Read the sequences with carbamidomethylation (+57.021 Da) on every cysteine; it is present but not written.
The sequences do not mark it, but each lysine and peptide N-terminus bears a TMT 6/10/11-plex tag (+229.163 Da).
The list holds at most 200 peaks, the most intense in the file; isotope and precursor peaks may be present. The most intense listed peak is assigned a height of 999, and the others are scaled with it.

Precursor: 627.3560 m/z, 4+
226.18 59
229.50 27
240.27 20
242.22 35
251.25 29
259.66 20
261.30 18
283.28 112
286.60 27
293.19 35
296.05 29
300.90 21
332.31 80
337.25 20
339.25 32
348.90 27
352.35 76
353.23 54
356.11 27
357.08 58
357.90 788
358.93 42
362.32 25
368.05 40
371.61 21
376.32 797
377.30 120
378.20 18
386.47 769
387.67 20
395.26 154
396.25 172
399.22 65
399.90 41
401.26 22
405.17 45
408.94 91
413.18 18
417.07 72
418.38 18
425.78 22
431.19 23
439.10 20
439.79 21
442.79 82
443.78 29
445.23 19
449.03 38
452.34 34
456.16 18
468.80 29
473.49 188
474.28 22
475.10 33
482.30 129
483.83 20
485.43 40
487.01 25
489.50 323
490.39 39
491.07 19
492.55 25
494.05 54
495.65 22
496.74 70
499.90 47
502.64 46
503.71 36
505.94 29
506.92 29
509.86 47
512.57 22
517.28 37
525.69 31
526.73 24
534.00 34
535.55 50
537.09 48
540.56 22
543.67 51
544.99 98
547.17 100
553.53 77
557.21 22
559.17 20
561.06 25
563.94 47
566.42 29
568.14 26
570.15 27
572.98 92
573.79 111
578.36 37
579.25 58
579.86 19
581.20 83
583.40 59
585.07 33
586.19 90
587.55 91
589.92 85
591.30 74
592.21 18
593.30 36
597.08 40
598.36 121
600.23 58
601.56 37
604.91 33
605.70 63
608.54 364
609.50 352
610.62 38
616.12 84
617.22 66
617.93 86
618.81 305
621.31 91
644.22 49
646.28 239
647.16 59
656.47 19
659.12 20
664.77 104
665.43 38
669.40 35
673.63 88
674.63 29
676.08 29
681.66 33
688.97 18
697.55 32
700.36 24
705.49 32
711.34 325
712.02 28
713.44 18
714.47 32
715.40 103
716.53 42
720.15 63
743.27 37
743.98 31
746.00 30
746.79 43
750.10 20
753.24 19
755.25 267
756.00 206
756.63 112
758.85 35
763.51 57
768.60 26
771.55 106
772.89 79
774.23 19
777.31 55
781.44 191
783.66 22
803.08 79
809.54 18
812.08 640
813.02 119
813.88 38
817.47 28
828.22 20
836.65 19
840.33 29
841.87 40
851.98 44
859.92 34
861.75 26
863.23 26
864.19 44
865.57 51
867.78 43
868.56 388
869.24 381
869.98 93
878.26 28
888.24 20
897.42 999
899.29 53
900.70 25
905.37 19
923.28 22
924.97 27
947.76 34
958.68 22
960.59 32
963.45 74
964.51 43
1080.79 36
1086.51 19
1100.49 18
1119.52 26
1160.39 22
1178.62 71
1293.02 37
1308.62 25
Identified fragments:
mz,ion
357.90,y4++
376.32,y1
377.30,y1 isotope
386.47,y5++
408.94,b6++
442.79,y6++
482.30,b7++
489.50,y2
490.39,y2 isotope
572.98,y8++
589.92,b9++
608.54,y9++
646.28,b10++
664.77,y10++
714.47,y4
715.40,b5
716.53,b5 isotope
755.25,b12++
771.55,y5
812.08,b13++
868.56,b14++
897.42,b15++
963.45,b7
964.51,b7 isotope
1178.62,b9
Top candidate: EGALDTFSQIAM(ox)LLGPQLK
Certainty: firm
PTMs: oxidation on M12; Elemental formula: C107[13C]8H190N24[15N]2O33S; Error: +1.2 ppm; Explained intensity: 43%; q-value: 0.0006; Taxon: Paratrimastix pyriformis; Observed mass: 2505.395 Da

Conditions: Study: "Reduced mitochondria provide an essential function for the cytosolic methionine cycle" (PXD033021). Sample source (organism): Paratrimastix pyriformis. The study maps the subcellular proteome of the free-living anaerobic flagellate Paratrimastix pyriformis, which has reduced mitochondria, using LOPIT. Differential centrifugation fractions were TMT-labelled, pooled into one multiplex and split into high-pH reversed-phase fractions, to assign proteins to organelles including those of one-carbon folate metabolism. Recorded for this sample: material: cells; tmt channels: differential centrifugation subcellular fractions (LOPIT). Protease: trypsin. The spectra come from Orbitrap Fusion, and fragmentation was by CID. Low-resolution MS/MS; allow 0.5 m/z on fragment masses.